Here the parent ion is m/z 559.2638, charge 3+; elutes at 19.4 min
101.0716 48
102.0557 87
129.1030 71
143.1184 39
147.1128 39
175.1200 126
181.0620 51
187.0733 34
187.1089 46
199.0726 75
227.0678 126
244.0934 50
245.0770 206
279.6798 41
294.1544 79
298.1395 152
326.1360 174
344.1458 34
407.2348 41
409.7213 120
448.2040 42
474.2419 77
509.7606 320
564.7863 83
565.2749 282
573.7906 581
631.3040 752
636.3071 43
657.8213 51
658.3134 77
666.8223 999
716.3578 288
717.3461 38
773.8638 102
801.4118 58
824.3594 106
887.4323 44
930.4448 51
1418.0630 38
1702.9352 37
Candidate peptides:
1) EDVADQAEMENIRR (near certain, 99%)
Chemical formula: C66H110N22O27S
Calculated mass: 1674.7631 Da
Share of listed intensity explained: 84%
From protein: Chemotaxis protein MotB (SAMN02745219_02753, A0A1M6K0Y9)
Position in protein: 99-112
Residues the ladder does not order: M9-E10, N11-R13
Fragment assignments:
- y1, 175.12
- y4^2, 279.68
- y6^2, 409.72
- y7^2, 474.24
- y8^2, 509.76
- y9^2, 573.79
- y10^2, 631.30
- y11^2, 666.82
- y12^2, 716.36
- y13^2, 773.86
- b2, 245.08
- b3, 344.15
- y6-NH3, 801.41
- y7-NH3, 930.44
- y9-H2O^2, 564.79
- y9-NH3^2, 565.27
- y11-H2O^2, 657.82
- y11-NH3^2, 658.31
- b2-H2O, 227.07
- b3-H2O, 326.14
- a1, 102.06
- int AD, 187.07
- int DQ, 244.09
- imm. Q, 101.07

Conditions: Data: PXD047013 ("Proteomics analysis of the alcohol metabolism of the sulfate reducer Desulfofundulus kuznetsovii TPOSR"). The sample under study is from Desulfofundulus sp. TPOSR. Sample details: strain: TPOSR (DSM 110707); genome: GCF_011393055.1; material: cells; treatment: lactate (20 mM) as electron donor; time: mid-exponential phase. Enzymatic digestion was performed using trypsin. Instrument: Orbitrap Exploris 480 (fragmentation by HCD).